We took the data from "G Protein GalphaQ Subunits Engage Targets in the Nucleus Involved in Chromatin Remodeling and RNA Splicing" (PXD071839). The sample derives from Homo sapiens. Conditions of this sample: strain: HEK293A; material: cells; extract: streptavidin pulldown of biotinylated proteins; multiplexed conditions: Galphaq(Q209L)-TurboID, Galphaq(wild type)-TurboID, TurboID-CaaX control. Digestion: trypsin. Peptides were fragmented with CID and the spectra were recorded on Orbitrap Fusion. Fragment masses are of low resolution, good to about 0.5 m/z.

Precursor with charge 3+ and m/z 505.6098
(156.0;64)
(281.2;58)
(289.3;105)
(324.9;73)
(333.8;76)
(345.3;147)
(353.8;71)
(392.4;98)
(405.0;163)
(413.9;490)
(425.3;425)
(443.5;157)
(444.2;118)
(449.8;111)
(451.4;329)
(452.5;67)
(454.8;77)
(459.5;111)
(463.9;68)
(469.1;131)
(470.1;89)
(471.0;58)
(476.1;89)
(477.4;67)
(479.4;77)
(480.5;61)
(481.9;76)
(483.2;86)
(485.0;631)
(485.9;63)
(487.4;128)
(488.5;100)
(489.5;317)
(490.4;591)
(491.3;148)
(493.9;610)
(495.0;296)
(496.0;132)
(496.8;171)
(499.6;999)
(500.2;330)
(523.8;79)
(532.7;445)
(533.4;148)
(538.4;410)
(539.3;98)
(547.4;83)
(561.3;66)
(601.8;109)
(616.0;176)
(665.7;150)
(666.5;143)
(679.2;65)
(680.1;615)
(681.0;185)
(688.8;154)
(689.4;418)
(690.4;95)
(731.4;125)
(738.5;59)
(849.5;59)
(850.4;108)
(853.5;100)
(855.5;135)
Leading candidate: (+304.21)-GQAQC(+57.02)QSK(+304.21)
Est. probability: 0.99
Mods: a TMTpro tag on the N-terminus, carbamidomethylation on C5 and a TMTpro tag on K8
Chemical formula: C50[13C]14H109N15[15N]4O20S
Calculated mass: 1513.8168 Da
Precursor error: -6.1 ppm
Intensity explained: 45%
Protein: Keratinocyte proline-rich protein (KPRP, Q5T749)
Organism: Homo sapiens
Neutral mass: 1513.808 Da
Order taken from the database: G1-Q2
Peaks accounted for:
- precursor-H2O+++, 499.6
- b2, 490.4
- y4++, 413.9
- b7++, 532.7
- b5++, 425.3
- b4, 689.4
- y2, 538.4
- y1, 451.4
- b6++, 489.5
- b2 isotope, 491.3
- a3, 533.4
- b4++, 345.3
- y2 isotope, 539.3
- b4 isotope, 690.4
- b7-H2O++, 523.8
- y3++, 333.8
- y1 isotope, 452.5
- b3, 561.3
- b5, 849.5